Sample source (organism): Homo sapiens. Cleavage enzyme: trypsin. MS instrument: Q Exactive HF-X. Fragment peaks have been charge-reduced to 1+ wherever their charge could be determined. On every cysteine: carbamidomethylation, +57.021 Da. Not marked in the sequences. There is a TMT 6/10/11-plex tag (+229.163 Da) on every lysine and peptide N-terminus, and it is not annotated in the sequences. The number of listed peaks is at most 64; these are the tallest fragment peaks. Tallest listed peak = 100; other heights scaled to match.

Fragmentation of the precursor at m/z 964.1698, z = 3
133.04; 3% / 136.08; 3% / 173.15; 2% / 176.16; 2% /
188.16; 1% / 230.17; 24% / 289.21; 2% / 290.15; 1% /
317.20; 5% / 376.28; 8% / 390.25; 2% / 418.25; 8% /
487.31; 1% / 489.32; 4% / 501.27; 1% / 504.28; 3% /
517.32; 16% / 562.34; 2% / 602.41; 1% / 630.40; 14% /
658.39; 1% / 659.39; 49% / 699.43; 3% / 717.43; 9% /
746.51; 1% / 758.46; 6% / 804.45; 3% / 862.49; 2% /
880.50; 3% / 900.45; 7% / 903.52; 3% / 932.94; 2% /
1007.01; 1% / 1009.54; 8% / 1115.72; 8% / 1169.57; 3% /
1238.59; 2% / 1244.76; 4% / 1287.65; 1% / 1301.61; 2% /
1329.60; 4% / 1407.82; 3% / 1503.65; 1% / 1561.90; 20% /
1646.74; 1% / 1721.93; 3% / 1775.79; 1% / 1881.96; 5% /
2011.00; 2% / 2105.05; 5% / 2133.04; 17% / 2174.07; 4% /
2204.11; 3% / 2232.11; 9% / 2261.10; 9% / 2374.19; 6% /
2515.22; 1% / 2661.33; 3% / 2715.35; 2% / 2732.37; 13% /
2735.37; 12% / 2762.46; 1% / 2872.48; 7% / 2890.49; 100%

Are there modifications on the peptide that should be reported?
No, none to report.

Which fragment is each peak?
376.28  y1
562.34  y3
659.39  y4
758.46  y5
1115.72  y6
1244.76  y7
1407.82  y8
1561.90  y10
1721.93  y11
1881.96  y12
2011.00  y13
2174.07  y14
2261.10  y15
2374.19  y16
1287.65  y18^2
317.20  b1
418.25  b2
517.32  b3
630.40  b4
717.43  b5
880.50  b6
1009.54  b7
1169.57  b8
1329.60  b9
1646.74  b12
1775.79  b13
2133.04  b14
2232.11  b15
2515.22  b18
487.31  y2-H2O
699.43  b5-H2O
862.49  b6-H2O
289.21  a1
390.25  a2
489.32  a3
602.41  a4
1301.61  a9
2105.05  a14
2204.11  a15
2890.49  p
804.45  internal PGYEK
903.52  internal PGYEKV
133.04  Imm-C(cam)
136.08  Imm-Y
230.17  tag ion

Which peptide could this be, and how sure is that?
STVISYECCPGYEKVPGEK (confidence 99%)

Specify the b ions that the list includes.
b1, b2, b3, b4, b5, b6, b7, b8, b9, b12, b13, b14, b15 and b18.